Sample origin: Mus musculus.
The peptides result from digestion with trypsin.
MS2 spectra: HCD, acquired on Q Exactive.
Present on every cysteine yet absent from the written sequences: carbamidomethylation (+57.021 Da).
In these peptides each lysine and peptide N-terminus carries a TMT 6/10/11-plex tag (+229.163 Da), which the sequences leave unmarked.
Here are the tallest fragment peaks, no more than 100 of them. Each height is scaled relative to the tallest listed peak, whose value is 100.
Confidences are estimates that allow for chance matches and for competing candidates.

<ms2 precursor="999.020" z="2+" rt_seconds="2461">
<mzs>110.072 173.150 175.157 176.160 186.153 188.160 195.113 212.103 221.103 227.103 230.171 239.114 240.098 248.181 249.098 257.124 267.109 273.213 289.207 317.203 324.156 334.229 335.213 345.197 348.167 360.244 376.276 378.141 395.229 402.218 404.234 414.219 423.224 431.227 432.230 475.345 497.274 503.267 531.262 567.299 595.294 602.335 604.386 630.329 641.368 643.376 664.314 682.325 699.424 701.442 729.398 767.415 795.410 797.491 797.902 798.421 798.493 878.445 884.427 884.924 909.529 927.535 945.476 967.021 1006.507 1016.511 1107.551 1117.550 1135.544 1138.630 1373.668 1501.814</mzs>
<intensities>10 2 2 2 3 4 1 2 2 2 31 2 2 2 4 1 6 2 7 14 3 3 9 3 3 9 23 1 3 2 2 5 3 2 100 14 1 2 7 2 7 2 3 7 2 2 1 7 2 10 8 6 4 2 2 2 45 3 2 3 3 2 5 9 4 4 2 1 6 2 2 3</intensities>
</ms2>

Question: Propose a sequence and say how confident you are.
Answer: SN[Deamidated]YSIM[Oxidation]QEPPEVK
Probability: 99%

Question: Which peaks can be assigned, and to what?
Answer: 195.113 -> int. PP; 227.103 -> int. EP; 230.171 -> cleaved tag; 289.207 -> a1; 317.203 -> b1; 324.156 -> int. EPP; 376.276 -> y1; 404.234 -> a2; 414.219 -> b2-H2O; 423.224 -> int. PPEV; 432.230 -> b2; 475.345 -> y2; 567.299 -> a3; 595.294 -> b3; 604.386 -> y3; 664.314 -> b4-H2O; 682.325 -> b4; 701.442 -> y4; 767.415 -> a5; 795.410 -> b5; 798.493 -> y5; 878.445 -> b6-CH4SO; 909.529 -> y6-H2O; 927.535 -> y6; 967.021 -> precursor-CH4SO 2+; 1006.507 -> b7-CH4SO; 1135.544 -> b8-CH4SO; 1138.630 -> y8-CH4SO; 1501.814 -> y11-CH4SO

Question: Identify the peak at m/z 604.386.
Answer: Peak m/z 604.386 -> y3: the last 3 residues (EVK), charge 1+.

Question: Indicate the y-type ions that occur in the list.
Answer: y1, y2, y3, y4, y5 and y6.

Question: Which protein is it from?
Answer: Nebulin (Neb, A0A571BF58), residues 6459 to 6471; number of other genes with the same peptide: 1.

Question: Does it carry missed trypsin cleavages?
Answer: No missed sites.